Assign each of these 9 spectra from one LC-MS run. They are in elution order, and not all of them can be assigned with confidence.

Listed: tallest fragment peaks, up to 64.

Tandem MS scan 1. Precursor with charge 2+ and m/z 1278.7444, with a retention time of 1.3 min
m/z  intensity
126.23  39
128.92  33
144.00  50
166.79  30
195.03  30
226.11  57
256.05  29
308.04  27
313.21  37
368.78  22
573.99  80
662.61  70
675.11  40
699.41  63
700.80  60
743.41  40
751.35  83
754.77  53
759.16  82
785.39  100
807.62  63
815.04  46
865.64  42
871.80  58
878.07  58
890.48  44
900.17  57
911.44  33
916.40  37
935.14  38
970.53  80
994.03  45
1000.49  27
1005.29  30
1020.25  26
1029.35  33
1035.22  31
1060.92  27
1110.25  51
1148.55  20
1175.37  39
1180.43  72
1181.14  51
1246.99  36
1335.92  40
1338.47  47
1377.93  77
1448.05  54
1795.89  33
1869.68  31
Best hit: no reliable match

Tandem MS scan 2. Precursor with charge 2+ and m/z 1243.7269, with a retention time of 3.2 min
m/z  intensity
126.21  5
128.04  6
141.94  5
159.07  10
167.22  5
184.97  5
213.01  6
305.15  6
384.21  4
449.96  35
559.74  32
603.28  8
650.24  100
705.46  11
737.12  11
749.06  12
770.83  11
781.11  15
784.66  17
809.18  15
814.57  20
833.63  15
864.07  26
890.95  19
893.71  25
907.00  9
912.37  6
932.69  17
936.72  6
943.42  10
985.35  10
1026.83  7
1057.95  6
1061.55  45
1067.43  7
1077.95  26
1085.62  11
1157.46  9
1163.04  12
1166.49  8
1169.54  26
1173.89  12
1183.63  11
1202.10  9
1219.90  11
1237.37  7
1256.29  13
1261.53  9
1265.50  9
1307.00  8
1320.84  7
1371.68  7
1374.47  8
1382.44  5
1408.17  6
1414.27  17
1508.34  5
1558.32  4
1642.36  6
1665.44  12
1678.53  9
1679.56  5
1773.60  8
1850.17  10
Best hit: no confident match

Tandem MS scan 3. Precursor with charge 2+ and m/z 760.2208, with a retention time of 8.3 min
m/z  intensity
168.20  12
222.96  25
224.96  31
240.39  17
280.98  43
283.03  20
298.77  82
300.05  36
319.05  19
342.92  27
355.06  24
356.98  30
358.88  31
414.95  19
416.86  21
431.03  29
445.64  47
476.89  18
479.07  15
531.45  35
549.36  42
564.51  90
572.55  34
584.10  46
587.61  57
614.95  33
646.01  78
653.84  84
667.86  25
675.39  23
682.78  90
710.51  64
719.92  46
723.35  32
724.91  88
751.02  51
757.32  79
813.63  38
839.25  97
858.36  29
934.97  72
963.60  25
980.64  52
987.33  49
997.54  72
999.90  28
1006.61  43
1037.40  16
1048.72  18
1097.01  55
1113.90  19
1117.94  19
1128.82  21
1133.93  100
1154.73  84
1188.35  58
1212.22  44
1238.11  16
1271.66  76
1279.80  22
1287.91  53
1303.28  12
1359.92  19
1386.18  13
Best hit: none found

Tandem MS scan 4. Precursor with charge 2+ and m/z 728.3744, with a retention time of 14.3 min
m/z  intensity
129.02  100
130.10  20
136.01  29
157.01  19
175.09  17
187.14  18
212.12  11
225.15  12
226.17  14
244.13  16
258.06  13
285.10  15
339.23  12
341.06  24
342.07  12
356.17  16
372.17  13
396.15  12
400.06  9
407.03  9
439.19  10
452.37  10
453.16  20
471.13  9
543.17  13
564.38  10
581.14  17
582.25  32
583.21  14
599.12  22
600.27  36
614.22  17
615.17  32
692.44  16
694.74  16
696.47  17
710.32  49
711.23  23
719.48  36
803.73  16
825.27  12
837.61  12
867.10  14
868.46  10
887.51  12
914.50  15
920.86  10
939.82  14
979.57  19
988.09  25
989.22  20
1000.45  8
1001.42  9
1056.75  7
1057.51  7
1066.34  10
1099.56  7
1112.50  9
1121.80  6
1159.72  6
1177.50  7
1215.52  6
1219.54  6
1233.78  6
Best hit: KELPNQDQQIDK
Confidence: 0.40
Identified fragments: y1-18 at 129.02 | y2-18 at 244.13 | b2 at 258.06 | y9^2 at 543.17 | b5-18 at 564.38 | b5 at 582.25 | b5 13C at 583.21 | y10^2 at 600.27 | y5-17 at 614.22 | b6-18 at 692.44 | b6 at 710.32 | b6 13C at 711.23 | parent-18^2 at 719.48 | b7 at 825.27 | b10-17 at 1177.50

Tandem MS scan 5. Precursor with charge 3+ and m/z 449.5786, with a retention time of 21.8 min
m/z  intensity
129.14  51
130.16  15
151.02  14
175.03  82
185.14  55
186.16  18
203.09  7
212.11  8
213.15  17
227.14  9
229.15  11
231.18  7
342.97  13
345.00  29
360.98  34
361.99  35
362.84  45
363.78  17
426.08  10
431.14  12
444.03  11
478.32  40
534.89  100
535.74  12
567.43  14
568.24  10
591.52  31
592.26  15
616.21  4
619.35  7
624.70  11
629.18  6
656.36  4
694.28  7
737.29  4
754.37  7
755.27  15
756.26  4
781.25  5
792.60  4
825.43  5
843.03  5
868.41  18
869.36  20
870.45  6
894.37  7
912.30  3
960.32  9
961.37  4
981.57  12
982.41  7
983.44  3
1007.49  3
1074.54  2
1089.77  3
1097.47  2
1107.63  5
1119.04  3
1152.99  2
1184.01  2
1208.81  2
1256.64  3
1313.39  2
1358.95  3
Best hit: none found

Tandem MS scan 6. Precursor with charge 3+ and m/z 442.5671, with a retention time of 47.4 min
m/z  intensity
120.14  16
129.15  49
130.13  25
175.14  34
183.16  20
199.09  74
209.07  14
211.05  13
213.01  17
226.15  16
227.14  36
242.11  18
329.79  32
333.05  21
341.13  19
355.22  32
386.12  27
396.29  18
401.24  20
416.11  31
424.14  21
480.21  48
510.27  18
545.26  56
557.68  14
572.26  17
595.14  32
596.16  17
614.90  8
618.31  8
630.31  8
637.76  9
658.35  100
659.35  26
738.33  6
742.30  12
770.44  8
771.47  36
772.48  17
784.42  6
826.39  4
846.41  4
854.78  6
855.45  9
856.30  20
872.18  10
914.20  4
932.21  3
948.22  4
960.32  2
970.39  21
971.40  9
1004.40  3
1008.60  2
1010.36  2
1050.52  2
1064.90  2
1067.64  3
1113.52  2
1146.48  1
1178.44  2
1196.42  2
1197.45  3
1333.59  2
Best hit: unknown

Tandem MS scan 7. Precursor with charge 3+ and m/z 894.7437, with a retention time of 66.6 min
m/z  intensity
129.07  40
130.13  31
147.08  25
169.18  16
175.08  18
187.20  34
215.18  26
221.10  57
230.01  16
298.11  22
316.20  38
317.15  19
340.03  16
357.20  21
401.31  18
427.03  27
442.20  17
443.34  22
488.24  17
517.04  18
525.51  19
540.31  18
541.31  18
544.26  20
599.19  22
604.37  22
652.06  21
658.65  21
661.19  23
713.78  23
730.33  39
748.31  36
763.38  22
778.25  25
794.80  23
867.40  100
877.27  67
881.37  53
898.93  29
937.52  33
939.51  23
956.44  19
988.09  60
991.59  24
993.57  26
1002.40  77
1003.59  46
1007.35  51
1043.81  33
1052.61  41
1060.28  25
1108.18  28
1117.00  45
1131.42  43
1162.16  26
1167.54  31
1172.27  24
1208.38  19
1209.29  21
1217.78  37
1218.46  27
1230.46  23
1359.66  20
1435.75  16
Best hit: unidentified

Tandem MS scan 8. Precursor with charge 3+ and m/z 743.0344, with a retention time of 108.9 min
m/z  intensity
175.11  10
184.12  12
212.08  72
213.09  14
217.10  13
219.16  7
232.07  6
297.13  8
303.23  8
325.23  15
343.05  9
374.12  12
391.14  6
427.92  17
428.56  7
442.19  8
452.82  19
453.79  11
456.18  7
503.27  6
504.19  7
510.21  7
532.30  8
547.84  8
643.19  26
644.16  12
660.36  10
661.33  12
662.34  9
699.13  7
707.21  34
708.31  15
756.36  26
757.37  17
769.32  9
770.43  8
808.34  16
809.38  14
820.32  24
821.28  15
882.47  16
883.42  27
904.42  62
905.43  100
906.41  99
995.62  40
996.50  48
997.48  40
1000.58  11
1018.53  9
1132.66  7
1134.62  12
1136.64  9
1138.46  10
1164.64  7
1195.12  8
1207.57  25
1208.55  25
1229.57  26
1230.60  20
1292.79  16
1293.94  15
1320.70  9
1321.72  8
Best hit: unassigned

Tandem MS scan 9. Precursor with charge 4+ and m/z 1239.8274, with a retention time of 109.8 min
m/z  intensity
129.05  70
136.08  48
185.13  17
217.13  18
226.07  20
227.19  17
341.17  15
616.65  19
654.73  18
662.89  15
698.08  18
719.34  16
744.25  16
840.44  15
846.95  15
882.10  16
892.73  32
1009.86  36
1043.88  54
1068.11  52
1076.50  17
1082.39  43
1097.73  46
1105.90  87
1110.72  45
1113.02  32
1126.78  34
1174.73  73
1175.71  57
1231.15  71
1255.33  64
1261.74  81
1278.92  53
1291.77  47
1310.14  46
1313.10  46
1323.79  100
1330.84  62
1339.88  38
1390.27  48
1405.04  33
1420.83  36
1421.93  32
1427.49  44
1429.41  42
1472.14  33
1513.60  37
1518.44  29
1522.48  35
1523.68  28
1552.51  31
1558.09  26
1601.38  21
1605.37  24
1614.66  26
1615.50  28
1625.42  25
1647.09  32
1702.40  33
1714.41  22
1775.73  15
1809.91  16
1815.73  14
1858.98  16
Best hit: no reliable match

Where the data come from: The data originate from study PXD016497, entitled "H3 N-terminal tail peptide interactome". This one is from Xenopus laevis. The sample: material: egg extract; extract: biotinylated H3.3 N-terminal tail peptide pull-down, streptavidin beads. Proteins were digested with trypsin. The peptide ions were fragmented by HCD; the mass spectrometer was Orbitrap Fusion. MS2 resolution: low (0.5 m/z tolerance).